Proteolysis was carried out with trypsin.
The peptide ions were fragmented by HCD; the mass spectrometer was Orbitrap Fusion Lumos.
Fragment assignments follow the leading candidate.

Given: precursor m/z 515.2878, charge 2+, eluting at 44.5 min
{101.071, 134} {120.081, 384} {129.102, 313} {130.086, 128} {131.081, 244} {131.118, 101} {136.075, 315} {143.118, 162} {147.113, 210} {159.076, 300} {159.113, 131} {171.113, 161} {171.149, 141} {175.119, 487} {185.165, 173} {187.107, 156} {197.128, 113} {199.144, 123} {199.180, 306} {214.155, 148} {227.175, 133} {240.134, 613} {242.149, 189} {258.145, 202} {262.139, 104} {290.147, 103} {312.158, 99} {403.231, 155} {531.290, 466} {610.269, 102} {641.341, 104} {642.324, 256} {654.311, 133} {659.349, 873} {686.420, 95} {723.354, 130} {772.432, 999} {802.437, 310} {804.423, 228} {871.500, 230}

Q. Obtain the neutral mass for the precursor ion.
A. 1028.561 Da, i.e. (m/z − 1.00728) × 2.

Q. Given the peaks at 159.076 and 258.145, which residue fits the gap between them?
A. The residue mass of valine (V) is 99.068, which matches the gap of 99.069.

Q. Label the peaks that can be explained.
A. 175.119 y1 +R | 290.147 y2 +D | 403.231 y3 +L | 531.290 y4 +Q | 659.349 y5 +Q | 772.432 y6 +L | 871.500 y7 +V | 159.076 b2 +AS | 258.145 b3 +V | 641.341 y5-H2O | 642.324 y5-NH3 | 240.134 b3-H2O | 131.081 a2 | 159.113 internal SV-CO | 187.107 internal SV | 214.155 internal LQ-CO | 242.149 internal LQ | 101.071 imm(Q)

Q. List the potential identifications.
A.
* ASVLQQLDR, 99%

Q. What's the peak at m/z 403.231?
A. m/z 403.231 is labelled y3, which refers to the last 3 residues (LDR), charge 1+.

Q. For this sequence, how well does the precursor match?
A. We calculate m/z 515.2880, so the error is -0.4 ppm.

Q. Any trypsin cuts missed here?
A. None present.

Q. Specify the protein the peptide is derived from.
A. Mediator of RNA polymerase II transcription subunit 26 (MED26, O95402), residues 247 to 255.